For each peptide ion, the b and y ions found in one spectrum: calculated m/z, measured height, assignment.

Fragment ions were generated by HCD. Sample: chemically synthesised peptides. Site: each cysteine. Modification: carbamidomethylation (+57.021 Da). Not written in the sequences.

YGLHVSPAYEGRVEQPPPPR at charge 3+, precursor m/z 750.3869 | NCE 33
175.119 110 y1
221.092 60 b2
471.235 280 b4
559.269 30 b10²⁺
563.330 110 y5
566.815 130 y10²⁺
570.303 190 b5
657.336 40 b6
691.389 70 y6
748.386 40 y13²⁺
796.913 390 y14²⁺
820.431 30 y7
840.429 999 y15²⁺
889.963 539 y16²⁺
919.500 30 y8
958.492 100 y17²⁺
1117.531 70 b10

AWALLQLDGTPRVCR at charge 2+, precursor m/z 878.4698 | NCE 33
175.119 166 y1
258.124 416 b2
329.161 999 b3
423.224 999 y7²⁺
442.245 416 b4
555.329 250 b5
683.388 166 b6
687.372 83 y5
714.393 166 y12²⁺
749.912 166 y13²⁺
845.441 999 y7
911.499 166 b8

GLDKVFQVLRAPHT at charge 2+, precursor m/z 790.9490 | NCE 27
171.113 50 b2
257.124 130 y2
286.140 50 b3
354.177 500 y3
414.235 180 b4
425.214 190 y4
513.303 639 b5
578.846 30 b10²⁺
581.315 320 y5
584.335 30 y10²⁺
614.364 80 b11²⁺
648.383 430 y11²⁺
660.372 180 b6
662.890 120 b12²⁺
694.399 310 y6
705.896 230 y12²⁺
731.420 959 b13²⁺
762.438 40 y13²⁺
788.430 100 b7
793.468 270 y7
887.499 130 b8
921.526 330 y8
1000.583 130 b9
1068.595 999 y9
1156.684 250 b10
1167.663 350 y10
1227.721 430 b11

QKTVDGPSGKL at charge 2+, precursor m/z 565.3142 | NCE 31
132.102 60 y1
257.161 110 b2
260.197 140 y2
317.218 150 y3
358.208 120 b3
404.250 40 y4
457.277 80 b4
499.767 240 b10²⁺
501.303 230 y5
558.325 999 y6
572.304 150 b5
629.325 30 b6
673.352 599 y7
772.420 330 y8
813.410 20 b8
870.432 100 b9
873.468 899 y9
1001.563 30 y10

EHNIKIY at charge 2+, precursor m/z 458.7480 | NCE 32
182.081 965 y1
267.109 999 b2
295.165 337 y2
368.211 101 b6²⁺
381.152 965 b3
394.227 314 y6²⁺
423.260 303 y3
494.236 550 b4
622.331 168 b5
650.387 135 y5
735.415 112 b6

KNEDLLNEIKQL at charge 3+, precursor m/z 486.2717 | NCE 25
132.102 180 y1
251.173 10 y4²⁺
260.160 80 y2
300.653 20 b5²⁺
372.188 20 b3
372.716 130 y6²⁺
388.255 260 y3
414.217 30 b7²⁺
429.258 40 y7²⁺
478.738 70 b8²⁺
485.800 20 y8²⁺
487.215 190 b4
501.340 270 y4
599.327 30 b10²⁺
600.299 999 b5
607.835 20 y10²⁺
630.382 160 y5
663.357 170 b11²⁺
713.383 320 b6
744.425 360 y6
827.426 70 b7
956.468 50 b8
1069.552 20 b9
1197.647 20 b10

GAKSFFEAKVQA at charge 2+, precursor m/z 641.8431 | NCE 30
129.066 170 b2
218.114 859 y2
257.161 569 b3
317.182 320 y3
344.193 919 b4
384.190 230 b7²⁺
445.277 490 y4
483.756 110 b9²⁺
491.261 500 b5
516.314 619 y5
533.290 519 b10²⁺
577.814 999 y10²⁺
597.319 519 b11²⁺
613.332 290 y11²⁺
638.330 350 b6
645.357 529 y6
767.372 340 b7
792.425 849 y7
838.409 609 b8
939.493 579 y8
966.504 470 b9
1026.526 929 y9
1065.573 629 b10

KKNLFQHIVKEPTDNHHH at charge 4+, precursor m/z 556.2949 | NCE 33
129.102 719 b2²⁺
156.077 999 y1
215.601 21 y3²⁺
257.197 64 b2
272.622 75 y4²⁺
293.136 140 y2
316.200 11 b5²⁺
330.136 21 y5²⁺
371.240 21 b3
429.186 247 y7²⁺
430.195 64 y3
442.890 11 y11³⁺
448.759 215 b7²⁺
455.938 21 b11³⁺
484.324 21 b4
488.289 43 b12³⁺
488.576 54 y12³⁺
493.707 21 y8²⁺
505.301 150 b8²⁺
544.237 86 y4
554.835 75 b9²⁺
557.755 86 y9²⁺
560.314 32 b14³⁺
580.285 21 y14³⁺
607.289 118 y10²⁺
617.980 21 y15³⁺
618.882 21 b10²⁺
631.393 32 b5
644.015 21 b16³⁺
655.994 64 y16³⁺
659.264 86 y5
663.831 75 y11²⁺
683.404 64 b11²⁺
689.701 21 b17³⁺
698.692 75 y17³⁺
732.361 64 y12²⁺
759.451 43 b6
760.312 54 y6
796.390 11 y13²⁺
857.365 204 y7
869.924 43 y14²⁺
896.510 43 b7
896.989 21 b15²⁺
965.518 64 b16²⁺
986.407 32 y8
1009.594 11 b8
1108.663 11 b9
1114.502 21 y9
1213.571 11 y10